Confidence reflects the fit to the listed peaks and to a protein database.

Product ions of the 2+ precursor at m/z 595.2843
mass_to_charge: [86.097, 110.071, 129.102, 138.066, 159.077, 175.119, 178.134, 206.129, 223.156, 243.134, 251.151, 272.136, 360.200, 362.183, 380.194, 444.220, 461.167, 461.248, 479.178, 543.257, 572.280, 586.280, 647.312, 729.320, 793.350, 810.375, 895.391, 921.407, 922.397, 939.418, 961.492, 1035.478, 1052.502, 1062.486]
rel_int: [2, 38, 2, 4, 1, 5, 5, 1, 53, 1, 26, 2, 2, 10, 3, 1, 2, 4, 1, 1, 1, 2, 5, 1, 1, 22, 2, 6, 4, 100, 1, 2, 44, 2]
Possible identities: unknown

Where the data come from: The sample was sourced from Borreliella burgdorferi. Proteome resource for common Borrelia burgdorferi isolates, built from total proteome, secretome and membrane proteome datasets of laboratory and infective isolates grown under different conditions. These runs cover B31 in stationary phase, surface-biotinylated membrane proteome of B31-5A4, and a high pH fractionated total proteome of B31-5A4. Experimental condition: run type: fraction series; strain: B31-5A4; extract: total proteome, high pH reversed-phase fractionation; fraction: fraction 10.